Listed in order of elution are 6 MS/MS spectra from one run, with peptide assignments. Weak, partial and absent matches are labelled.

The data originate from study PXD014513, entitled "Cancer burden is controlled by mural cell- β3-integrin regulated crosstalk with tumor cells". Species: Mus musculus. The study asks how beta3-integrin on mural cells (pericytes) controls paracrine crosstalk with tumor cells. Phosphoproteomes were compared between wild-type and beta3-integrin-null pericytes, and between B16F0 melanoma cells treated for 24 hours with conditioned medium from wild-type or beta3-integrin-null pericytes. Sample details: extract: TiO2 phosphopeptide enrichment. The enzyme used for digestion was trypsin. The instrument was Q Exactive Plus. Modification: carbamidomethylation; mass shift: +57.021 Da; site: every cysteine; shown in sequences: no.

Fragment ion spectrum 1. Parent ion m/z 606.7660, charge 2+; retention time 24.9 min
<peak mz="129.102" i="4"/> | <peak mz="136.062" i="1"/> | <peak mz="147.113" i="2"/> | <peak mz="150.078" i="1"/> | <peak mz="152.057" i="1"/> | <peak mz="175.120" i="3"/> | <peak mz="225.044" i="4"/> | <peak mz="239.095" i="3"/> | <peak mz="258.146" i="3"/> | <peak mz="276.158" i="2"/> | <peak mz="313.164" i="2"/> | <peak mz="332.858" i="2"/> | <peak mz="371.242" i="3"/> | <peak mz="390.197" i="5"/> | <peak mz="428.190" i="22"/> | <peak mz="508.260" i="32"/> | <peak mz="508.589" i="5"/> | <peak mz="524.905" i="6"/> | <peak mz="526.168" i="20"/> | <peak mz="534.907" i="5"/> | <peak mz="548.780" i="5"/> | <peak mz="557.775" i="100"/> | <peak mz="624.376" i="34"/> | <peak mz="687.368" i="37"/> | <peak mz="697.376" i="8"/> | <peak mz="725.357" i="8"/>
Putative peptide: RS(+79.97)SDPSLNEK - about even; else RSS(+79.97)DPSLNEK - about even
Protein: Phosphatidylinositol-3,5-bisphosphate 3-phosphatase MTMR3 (Mtmr3, Q8K296)
Residues: 631-640
Peak identities (first sequence):
| m/z | ion |
|---|---|
| 147.113 | y1+ |
| 276.158 | y2+ |
| 390.197 | y3+ |
| 687.368 | y6+ |
| 526.168 | b4+ |
| 129.102 | y1-H2O+ |
| 258.146 | y2-H2O+ |
| 313.164 | b3-H3PO4+ |
| 428.190 | b4-H3PO4+ |
| 725.357 | b7-H3PO4+ |
| 557.775 | precursor-H3PO4++ |

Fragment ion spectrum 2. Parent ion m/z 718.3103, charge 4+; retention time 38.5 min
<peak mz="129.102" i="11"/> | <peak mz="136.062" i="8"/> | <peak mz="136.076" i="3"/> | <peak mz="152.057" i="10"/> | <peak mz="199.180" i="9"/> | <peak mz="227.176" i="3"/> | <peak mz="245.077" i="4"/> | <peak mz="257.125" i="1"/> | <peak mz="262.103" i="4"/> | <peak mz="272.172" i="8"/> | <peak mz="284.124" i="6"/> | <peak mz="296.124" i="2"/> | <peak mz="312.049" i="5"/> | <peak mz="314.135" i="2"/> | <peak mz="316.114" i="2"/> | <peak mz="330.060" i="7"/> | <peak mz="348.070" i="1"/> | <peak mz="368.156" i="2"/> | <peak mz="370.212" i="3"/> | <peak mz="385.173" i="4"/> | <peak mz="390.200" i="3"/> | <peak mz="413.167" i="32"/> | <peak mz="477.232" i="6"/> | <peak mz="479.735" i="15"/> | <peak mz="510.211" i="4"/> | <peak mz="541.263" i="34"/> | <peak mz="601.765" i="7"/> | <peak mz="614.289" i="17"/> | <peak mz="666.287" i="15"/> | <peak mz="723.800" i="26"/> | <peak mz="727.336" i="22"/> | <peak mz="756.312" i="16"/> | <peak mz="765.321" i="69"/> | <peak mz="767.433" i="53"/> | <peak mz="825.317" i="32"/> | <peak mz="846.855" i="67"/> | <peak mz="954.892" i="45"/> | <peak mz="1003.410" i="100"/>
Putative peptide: LLKPGEEPSEYT(+79.97)DEEDTKDHSKQD - highly likely; else LLKPGEEPS(+79.97)EYTDEEDTKDHSKQD - less likely
PTMs: phosphorylation on T12
Precursor error: -2.0 ppm
Backbone bonds with an ion: 10 of 23
Protein: Membrane-associated progesterone receptor component 2 (Pgrmc2, Q80UU9)
Residues: 194-217
Peak identities (first sequence):
| m/z | ion |
|---|---|
| 262.103 | y2+ |
| 390.200 | y3+ |
| 477.232 | y4+ |
| 614.289 | y5+ |
| 479.735 | y8++ |
| 601.765 | y10++ |
| 666.287 | y11++ |
| 723.800 | y12++ |
| 227.176 | b2+ |
| 767.433 | b7+ |
| 245.077 | y2-NH3+ |
| 765.321 | y13-H3PO4++ |
| 846.855 | y14-H3PO4++ |
| 954.892 | y16-H3PO4++ |
| 1003.410 | y17-H3PO4++ |
| 199.180 | a2+ |
| 284.124 | int(PGE) |
| 296.124 | int(EPS-H2O) |
| 314.135 | int(EPS) |
| 316.114 | int(GEE) |
| 413.167 | int(PGEE) |
| 136.076 | Y immonium |

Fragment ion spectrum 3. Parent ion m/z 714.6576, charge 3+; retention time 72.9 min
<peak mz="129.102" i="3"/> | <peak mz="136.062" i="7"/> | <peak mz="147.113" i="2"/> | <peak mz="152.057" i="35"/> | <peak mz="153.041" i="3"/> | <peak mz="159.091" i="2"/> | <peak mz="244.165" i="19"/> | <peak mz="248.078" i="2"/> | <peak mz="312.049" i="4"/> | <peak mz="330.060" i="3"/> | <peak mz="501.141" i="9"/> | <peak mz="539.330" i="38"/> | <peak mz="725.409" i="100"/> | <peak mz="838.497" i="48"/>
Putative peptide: RPTLAWLEDS(+79.97)SSCSDIPK - less likely; else RPTLAWLEDSSSCS(+79.97)DIPK - less likely; else RPTLAWLEDSSS(+79.97)CSDIPK - less likely; else RPTLAWLEDSS(+79.97)SCSDIPK - less likely
Protein: Dual E2 ubiquitin-conjugating enzyme/E3 ubiquitin-protein ligase BIRC6 (Birc6, O88738)
Residues: 454-471
Peak identities (first sequence):
| m/z | ion |
|---|---|
| 147.113 | y1+ |
| 244.165 | y2+ |
| 539.330 | b5+ |
| 725.409 | b6+ |
| 838.497 | b7+ |
| 129.102 | y1-H2O+ |
| 159.091 | W immonium |

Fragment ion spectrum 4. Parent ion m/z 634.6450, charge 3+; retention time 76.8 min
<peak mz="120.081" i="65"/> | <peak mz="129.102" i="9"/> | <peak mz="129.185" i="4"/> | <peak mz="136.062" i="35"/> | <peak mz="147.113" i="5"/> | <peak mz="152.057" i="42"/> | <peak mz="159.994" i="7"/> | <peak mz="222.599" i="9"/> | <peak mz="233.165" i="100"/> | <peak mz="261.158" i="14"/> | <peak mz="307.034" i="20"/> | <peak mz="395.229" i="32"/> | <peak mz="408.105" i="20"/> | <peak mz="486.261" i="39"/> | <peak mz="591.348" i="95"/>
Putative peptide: FLSS(+79.97)PQFSHSLPVFTK - about even; else FLSSPQFS(+79.97)HSLPVFTK - less likely; else FLS(+79.97)SPQFSHSLPVFTK - less likely; else FLSSPQFSHS(+79.97)LPVFTK - less likely
Protein: Centrosomal protein of 128 kDa (Cep128, Q8BI22)
Residues: 1049-1064
Peak identities (first sequence):
| m/z | ion |
|---|---|
| 147.113 | y1+ |
| 395.229 | y3+ |
| 591.348 | y5+ |
| 261.158 | b2+ |
| 129.102 | y1-H2O+ |
| 233.165 | a2+ |
| 120.081 | F immonium |

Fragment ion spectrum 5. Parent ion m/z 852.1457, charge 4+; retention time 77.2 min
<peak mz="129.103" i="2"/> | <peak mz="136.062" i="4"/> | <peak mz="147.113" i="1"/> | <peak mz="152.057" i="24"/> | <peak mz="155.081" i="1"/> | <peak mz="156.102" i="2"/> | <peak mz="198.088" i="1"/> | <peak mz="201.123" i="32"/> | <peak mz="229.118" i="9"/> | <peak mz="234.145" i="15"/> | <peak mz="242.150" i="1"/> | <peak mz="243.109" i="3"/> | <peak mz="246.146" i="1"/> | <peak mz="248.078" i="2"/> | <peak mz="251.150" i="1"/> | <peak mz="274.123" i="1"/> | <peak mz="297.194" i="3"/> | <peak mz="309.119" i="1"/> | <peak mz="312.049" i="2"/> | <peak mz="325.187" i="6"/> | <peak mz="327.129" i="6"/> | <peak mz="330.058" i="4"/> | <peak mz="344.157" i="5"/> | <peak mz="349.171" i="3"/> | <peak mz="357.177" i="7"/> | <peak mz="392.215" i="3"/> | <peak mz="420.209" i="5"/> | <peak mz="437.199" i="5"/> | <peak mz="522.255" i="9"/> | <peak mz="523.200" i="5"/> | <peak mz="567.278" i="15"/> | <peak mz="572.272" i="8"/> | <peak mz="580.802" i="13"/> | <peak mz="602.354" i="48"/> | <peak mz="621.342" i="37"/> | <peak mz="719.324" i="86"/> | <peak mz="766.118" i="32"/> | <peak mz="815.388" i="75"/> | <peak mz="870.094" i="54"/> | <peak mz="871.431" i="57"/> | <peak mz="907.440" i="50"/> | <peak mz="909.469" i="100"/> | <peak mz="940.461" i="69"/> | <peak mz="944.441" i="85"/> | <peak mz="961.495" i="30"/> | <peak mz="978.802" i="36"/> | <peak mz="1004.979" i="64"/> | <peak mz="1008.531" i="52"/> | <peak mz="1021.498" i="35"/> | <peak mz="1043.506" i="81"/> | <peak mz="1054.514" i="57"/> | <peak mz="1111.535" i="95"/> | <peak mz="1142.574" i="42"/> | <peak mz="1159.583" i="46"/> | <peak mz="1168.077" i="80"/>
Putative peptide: DIQNTQCLLNVEHLSAS(+79.97)CPHVTLQFADSK - about even; else DIQNTQCLLNVEHLS(+79.97)ASCPHVTLQFADSK - about even
Protein: Staphylococcal nuclease domain-containing protein 1 (Snd1, Q78PY7)
Residues: 820-848
Peak identities (first sequence):
| m/z | ion |
|---|---|
| 147.113 | y1+ |
| 234.145 | y2+ |
| 349.171 | y3+ |
| 420.209 | y4+ |
| 567.278 | y5+ |
| 909.469 | y8+ |
| 1008.531 | y9+ |
| 229.118 | b2+ |
| 357.177 | b3+ |
| 572.272 | b5+ |
| 129.103 | y1-H2O+ |
| 815.388 | y15-H3PO4++ |
| 940.461 | y17-H3PO4++ |
| 1004.979 | y18-H3PO4++ |
| 1054.514 | y19-H3PO4++ |
| 1111.535 | y20-H3PO4++ |
| 1168.077 | y21-H3PO4++ |
| 201.123 | a2+ |
| 242.150 | int(IQ) |
| 243.109 | int(QN) |
| 251.150 | int(HL) |
| 274.123 | int(CL) |
| 344.157 | int(QNT) |

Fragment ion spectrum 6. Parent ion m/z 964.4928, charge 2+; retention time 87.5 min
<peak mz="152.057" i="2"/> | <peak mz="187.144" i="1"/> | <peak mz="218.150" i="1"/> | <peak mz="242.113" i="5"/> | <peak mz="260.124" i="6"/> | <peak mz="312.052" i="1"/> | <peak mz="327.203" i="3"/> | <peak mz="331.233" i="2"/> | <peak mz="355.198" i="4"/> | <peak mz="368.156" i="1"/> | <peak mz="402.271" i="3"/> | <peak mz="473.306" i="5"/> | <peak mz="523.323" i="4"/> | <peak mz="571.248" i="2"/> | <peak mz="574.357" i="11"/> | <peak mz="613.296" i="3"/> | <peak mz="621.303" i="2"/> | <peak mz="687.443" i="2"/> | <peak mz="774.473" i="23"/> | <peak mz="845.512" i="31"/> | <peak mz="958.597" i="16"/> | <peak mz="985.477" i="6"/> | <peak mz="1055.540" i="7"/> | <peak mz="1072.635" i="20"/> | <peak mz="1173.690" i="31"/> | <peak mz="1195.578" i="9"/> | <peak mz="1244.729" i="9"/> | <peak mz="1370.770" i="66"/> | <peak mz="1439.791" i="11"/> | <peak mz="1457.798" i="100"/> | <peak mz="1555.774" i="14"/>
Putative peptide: SATISGS(+79.97)ATNLASLTAALAK - highly likely; else SATIS(+79.97)GSATNLASLTAALAK - less likely
PTMs: phosphorylation on S7
Precursor error: +2.4 ppm
Backbone bonds with an ion: 14 of 19
Protein: Kinesin family member 13B (Kif13b, A0A286YCV9)
Residues: 1812-1831
Peak identities (first sequence):
| m/z | ion |
|---|---|
| 218.150 | y2+ |
| 331.233 | y3+ |
| 402.271 | y4+ |
| 473.306 | y5+ |
| 574.357 | y6+ |
| 687.443 | y7+ |
| 774.473 | y8+ |
| 845.512 | y9+ |
| 958.597 | y10+ |
| 1072.635 | y11+ |
| 1173.690 | y12+ |
| 1244.729 | y13+ |
| 1555.774 | y16+ |
| 260.124 | b3+ |
| 1370.770 | y15-H3PO4+ |
| 1457.798 | y16-H3PO4+ |
| 242.113 | b3-H2O+ |
| 355.198 | b4-H2O+ |
| 327.203 | int(AALA) |